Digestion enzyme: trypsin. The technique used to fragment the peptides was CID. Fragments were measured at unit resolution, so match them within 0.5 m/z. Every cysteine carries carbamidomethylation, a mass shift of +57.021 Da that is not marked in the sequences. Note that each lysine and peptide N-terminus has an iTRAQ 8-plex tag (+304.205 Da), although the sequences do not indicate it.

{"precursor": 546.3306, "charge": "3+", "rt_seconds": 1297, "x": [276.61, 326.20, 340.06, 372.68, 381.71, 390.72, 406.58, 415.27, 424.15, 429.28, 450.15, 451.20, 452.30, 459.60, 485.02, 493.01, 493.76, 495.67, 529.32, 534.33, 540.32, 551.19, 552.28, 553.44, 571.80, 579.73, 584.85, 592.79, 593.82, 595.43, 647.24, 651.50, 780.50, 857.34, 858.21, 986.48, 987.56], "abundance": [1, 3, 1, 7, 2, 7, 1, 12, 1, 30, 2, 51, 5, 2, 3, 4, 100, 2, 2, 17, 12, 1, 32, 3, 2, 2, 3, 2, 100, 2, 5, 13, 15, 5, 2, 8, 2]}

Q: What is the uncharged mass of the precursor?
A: That works out to 1635.970 Da: (m/z − 1.00728) × 3.

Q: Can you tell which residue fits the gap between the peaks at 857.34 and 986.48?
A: For a gap of 129.14, the match is glutamate (E), with residue mass 129.04.

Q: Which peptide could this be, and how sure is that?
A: LDNPIEVTK
Certainty: confident

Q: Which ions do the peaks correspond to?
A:
  326.20 y3²⁺
  372.68 b4²⁺
  390.72 y4²⁺
  429.28 b5²⁺
  451.20 y1
  452.30 y1 iso1
  493.76 b6²⁺
  534.33 y2-H2O or b7-H2O²⁺
  540.32 precursor-H2O³⁺
  552.28 y2
  553.44 y2 iso1
  584.85 b8-H2O²⁺
  593.82 b8²⁺
  647.24 b3
  651.50 y3
  780.50 y4
  857.34 b5
  858.21 b5 iso1
  986.48 b6
  987.56 b6 iso1

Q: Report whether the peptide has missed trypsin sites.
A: There are none.

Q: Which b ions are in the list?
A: b3, b4, b5, b6 and b8.

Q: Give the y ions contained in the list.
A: y1, y2, y3 and y4.